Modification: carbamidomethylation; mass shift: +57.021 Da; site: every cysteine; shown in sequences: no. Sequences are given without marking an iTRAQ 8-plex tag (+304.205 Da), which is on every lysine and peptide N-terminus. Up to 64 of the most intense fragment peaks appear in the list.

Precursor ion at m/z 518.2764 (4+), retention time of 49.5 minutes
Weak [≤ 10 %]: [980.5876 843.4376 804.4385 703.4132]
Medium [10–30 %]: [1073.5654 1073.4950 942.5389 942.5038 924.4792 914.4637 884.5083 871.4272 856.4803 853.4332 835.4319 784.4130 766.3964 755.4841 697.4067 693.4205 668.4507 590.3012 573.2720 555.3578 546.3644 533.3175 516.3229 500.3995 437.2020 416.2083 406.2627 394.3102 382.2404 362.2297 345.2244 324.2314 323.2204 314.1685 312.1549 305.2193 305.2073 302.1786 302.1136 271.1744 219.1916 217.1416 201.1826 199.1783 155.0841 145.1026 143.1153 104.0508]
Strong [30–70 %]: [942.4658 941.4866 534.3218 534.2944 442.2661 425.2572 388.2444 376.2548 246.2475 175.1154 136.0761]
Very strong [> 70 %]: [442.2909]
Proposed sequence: TQYSSAMLESLLPGIR
ID confidence: almost certain
PTMs: only the fixed ones
Theoretical neutral mass: 2069.1134 Da
Precursor mass error: -17.8 ppm
Intensity explained: 32%
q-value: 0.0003
Taxon: Felis catus
Precursor neutral mass: 2069.076 Da
Annotated peaks:
104.0508	Imm-M
136.0761	Imm-Y
271.1744	y2-NH3
345.2244	y3
406.2627	b1
425.2572	y4-NH3
534.3218	b2
555.3578	y5
668.4507	y6
755.4841	y7
766.3964	b4-H2O
784.4130	b4
853.4332	b5-H2O
884.5083	y8
924.4792	b6-H2O
942.4658	b6
980.5876	y9-NH3

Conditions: Sampled organism(s): Felis catus. Conditions of this sample: time: 7 days post-infection. The protease used was trypsin. Run on TripleTOF 5600.